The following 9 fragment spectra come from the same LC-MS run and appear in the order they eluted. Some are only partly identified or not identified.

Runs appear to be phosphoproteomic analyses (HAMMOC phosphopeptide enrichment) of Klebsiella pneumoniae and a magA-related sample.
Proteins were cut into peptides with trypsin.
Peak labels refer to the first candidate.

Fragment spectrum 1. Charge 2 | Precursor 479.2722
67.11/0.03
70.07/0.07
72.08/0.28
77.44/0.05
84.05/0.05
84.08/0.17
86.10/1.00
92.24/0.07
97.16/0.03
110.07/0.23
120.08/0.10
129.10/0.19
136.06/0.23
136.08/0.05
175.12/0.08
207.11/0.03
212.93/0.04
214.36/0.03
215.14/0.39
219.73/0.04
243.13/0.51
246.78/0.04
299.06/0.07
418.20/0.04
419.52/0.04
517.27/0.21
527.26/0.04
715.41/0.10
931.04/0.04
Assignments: 175.12 = y1, 517.27 = y4, 715.41 = y6, 243.13 = b2, 215.14 = a2, 72.08 = Imm-V, 84.05 = Imm-E-H2O, 86.10 = Imm-L/I
Putative IDs:
- LEVVVNER (low)
Measured neutral mass: 956.530 Da

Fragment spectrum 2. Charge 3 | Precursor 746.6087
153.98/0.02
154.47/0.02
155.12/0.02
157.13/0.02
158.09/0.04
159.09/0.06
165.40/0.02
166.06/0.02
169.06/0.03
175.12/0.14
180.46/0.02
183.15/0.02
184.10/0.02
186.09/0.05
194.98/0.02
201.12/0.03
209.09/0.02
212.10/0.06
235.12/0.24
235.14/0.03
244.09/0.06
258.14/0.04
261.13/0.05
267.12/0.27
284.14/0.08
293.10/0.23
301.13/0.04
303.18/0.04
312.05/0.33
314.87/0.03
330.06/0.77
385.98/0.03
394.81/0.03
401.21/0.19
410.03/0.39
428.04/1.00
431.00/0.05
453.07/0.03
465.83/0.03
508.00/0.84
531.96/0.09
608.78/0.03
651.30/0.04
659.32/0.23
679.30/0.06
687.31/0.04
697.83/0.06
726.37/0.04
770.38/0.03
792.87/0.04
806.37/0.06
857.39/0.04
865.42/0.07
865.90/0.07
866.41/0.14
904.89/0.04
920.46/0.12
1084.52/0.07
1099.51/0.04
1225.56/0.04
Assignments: none made
Putative IDs: unassigned
Measured neutral mass: 2236.804 Da

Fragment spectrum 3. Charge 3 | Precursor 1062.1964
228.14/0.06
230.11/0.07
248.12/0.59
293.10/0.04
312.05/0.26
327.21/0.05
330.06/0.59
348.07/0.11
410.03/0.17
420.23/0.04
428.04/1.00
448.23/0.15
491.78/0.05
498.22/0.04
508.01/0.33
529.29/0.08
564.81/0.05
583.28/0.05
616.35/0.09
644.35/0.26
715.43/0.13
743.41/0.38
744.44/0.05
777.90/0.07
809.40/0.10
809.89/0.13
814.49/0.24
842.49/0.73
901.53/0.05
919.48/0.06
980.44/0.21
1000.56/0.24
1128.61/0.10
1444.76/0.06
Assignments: none made
Putative IDs: no peptide assigned
Measured neutral mass: 3183.567 Da

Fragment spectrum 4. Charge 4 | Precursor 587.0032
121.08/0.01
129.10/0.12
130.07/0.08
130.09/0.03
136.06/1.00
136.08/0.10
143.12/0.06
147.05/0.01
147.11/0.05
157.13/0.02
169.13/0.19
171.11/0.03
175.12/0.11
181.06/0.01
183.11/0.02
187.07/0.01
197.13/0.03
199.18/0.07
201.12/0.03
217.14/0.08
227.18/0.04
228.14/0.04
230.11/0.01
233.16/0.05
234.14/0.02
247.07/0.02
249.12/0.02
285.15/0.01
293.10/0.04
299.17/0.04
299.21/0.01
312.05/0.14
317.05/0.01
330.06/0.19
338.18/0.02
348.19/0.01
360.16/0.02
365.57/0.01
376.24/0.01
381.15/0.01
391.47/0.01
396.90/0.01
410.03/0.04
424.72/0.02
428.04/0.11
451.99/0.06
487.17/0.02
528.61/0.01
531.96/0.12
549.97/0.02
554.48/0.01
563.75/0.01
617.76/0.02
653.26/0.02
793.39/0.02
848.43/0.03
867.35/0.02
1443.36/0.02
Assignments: none made
Putative IDs: unknown
Measured neutral mass: 2343.984 Da

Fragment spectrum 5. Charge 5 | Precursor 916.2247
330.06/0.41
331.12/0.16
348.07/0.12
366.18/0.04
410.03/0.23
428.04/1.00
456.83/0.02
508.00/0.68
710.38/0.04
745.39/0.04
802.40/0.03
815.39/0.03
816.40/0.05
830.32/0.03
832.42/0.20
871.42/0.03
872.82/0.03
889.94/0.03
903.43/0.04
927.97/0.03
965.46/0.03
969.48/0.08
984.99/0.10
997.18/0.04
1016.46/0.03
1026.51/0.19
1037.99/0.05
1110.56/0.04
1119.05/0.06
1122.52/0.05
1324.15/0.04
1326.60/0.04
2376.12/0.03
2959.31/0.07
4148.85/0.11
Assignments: none made
Putative IDs: unknown
Measured neutral mass: 4576.087 Da

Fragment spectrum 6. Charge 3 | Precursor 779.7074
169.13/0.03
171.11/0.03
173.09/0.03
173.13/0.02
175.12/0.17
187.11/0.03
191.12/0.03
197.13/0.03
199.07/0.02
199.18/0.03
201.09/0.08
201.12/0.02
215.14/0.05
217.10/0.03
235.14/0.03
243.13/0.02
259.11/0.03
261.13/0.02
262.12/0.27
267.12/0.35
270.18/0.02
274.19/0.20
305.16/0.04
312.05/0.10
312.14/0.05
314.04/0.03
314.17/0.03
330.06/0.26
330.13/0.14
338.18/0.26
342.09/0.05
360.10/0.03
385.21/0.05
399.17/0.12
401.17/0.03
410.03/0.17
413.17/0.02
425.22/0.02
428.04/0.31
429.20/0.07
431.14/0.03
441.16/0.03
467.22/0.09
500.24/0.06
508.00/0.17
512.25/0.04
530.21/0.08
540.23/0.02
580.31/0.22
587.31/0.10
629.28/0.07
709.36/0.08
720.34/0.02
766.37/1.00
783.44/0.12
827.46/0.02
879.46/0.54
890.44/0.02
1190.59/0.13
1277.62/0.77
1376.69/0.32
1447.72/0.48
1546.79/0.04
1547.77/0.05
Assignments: none made
Putative IDs: unidentified
Measured neutral mass: 2336.100 Da

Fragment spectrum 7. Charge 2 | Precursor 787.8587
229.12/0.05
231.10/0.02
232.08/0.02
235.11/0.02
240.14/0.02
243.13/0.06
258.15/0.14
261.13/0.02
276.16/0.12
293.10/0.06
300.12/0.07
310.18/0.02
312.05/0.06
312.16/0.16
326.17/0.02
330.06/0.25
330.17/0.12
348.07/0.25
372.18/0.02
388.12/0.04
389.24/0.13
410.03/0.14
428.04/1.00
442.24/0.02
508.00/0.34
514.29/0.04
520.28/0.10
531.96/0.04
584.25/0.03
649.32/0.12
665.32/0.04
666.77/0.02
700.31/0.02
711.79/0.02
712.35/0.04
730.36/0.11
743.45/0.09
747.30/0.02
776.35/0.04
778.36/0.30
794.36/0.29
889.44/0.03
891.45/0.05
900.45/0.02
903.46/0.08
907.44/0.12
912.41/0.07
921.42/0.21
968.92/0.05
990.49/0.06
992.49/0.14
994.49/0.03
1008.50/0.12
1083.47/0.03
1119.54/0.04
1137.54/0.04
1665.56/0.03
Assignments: 276.16 = y2, 665.32 = y5, 794.36 = y6, 258.15 = y2-H2O, 776.35 = y6-H2O
Putative IDs:
- HVADDSREPEYEK (low)
Measured neutral mass: 1573.703 Da

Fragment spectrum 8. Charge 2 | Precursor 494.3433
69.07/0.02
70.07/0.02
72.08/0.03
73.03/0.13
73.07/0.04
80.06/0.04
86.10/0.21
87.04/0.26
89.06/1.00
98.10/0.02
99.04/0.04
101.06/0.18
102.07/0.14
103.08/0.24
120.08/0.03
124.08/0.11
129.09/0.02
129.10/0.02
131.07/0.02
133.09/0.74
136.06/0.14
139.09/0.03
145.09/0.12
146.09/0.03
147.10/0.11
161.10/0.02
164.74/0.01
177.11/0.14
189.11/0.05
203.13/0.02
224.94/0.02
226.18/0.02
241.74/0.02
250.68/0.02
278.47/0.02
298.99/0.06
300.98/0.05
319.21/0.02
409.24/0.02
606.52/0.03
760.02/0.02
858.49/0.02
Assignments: none made
Putative IDs: unidentified
Measured neutral mass: 986.672 Da

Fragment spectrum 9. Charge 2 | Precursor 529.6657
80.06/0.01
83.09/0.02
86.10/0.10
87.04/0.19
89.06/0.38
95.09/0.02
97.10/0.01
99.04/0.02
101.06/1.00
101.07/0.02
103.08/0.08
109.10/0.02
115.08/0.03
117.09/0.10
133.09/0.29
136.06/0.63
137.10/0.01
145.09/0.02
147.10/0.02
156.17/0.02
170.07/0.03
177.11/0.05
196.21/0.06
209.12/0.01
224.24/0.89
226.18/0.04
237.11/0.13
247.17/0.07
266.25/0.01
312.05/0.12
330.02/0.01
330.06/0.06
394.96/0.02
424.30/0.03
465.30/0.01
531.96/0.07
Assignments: none made
Putative IDs: not identified
Measured neutral mass: 1057.317 Da